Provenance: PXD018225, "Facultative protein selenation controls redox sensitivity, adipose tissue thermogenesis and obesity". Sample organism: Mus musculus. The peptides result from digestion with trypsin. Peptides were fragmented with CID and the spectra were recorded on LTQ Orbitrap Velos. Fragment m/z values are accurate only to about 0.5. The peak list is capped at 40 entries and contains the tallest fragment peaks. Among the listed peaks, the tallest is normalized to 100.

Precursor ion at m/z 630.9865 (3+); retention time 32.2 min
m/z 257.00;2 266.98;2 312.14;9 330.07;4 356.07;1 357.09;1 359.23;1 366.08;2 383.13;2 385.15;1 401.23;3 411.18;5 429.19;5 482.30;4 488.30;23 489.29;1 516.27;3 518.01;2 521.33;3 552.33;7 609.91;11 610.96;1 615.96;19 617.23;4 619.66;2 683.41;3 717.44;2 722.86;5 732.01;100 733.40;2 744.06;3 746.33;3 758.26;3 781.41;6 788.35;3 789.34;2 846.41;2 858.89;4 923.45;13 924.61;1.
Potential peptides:
1) C(+125.05)TVPFDK(+229.16)ETGFHR (very high, 99%)
Chemical formula: C82[13C]4H128N21[15N]O24S; Matched intensity: 71%; Cleavages seen: 10 of 12; Protein: SRA stem-loop-interacting RNA-binding protein, mitochondrial (Slirp, Q9D8T7); Location: 48-60; Protein's organism: Mus musculus
Matched peaks:
312.14	y2 +HR
516.27	y4 +GF
617.23	y5 +T
746.33	y6 +E
552.33	y7++ +K(+229.16)
609.91	y8++ +D
683.41	y9++ +F
732.01	y10++ +P
488.30	y10+++
330.07	b2 +C(+125.05)T
429.19	b3 +V
788.35	b6 +PFD
858.89	b12++
722.86	y10-H2O++
411.18	b3-H2O
789.34	b6 iso1